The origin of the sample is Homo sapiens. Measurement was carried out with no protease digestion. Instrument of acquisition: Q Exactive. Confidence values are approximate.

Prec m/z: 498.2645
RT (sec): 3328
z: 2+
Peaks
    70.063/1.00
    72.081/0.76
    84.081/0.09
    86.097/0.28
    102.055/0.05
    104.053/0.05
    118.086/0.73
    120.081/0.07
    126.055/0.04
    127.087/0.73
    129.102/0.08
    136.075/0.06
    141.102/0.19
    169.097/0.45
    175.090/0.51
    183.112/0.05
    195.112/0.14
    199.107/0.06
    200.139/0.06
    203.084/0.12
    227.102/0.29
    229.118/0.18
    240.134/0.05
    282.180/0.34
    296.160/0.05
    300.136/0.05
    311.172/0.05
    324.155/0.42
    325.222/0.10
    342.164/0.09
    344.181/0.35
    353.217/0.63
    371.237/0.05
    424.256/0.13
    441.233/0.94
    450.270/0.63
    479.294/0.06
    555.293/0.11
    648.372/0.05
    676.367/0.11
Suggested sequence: AMPALAPPEV
Confidence in the match: 99%
Calculated monoisotopic mass: 994.5158 Da; Intensity explained: 71%; From protein: GTP-binding nuclear protein Ran (RAN, P62826); Position in protein: 178-187; Taxon: Homo sapiens; Neutral mass: 994.514 Da; Order not fixed by the main ion series: A1-M2, A4-A6, P8-E9
Matched peaks: 441.233 y4; 72.081 imm V; 118.086 y1; 450.270 internal PALAP; 353.217 internal PALA; 175.090 a2; 169.097 internal PA; 324.155 internal PPE; 344.181 y3; 282.180 internal PAL; 227.102 internal PE; 86.097 imm L/I; 141.102 internal PA-CO; 229.118 y2-H2O; 195.112 internal PP; 203.084 b2; 555.293 b6; 199.107 internal PE-CO; 104.053 imm M; 300.136 b3; 102.055 imm E